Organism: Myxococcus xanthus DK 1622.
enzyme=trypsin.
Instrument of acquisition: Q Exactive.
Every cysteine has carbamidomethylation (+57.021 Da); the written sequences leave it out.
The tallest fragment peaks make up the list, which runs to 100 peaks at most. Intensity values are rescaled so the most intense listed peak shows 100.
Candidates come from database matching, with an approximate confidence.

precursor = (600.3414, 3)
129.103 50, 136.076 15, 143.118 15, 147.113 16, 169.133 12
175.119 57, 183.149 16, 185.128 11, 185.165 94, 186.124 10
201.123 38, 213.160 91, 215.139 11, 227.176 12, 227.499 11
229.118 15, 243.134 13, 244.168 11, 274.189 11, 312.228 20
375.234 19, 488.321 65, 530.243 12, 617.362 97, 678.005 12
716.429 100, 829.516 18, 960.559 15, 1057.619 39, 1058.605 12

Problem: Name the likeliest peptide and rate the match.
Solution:
* VLVIDDSPMLVELTVR (prob. 90%)

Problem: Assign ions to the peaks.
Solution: 175.119 (y1), 274.189 (y2), 375.234 (y3), 488.321 (y4), 617.362 (y5), 716.429 (y6), 829.516 (y7), 960.559 (y8), 1057.619 (y9), 213.160 (b2), 312.228 (b3), 185.165 (a2), 201.123 (int TV), 215.139 (int LT), 229.118 (int ID), 243.134 (int EL)